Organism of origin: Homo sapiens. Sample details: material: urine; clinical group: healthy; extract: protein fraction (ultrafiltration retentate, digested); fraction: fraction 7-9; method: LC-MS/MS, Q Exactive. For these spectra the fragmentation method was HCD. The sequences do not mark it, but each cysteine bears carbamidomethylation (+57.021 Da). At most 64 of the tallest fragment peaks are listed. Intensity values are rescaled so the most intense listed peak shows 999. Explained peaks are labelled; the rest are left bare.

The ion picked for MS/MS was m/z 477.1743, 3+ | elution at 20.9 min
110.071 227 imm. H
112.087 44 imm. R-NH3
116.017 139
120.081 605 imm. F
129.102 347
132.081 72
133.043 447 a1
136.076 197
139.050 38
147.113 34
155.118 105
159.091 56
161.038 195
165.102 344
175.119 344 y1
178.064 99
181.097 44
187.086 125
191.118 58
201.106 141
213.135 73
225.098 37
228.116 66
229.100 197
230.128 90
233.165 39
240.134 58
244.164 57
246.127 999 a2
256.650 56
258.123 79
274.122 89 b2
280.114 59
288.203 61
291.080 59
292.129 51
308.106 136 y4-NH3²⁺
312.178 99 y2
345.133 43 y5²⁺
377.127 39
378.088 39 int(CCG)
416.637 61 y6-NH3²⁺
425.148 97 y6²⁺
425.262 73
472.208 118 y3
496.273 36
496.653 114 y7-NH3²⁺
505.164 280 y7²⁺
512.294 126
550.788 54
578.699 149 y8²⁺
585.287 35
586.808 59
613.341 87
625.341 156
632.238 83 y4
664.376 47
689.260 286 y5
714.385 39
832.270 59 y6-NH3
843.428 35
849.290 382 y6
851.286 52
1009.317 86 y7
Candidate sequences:
  CIFCCGCCHR - high
Mods: only the fixed ones
Molecular formula: C54H84N20O16S5
Calculated mass: 1428.4978 Da
Explained intensity: 56%
Bond coverage: 8 of 9
From protein: Hepcidin (HAMP, P81172)
Residues: 66-75
Species: Homo sapiens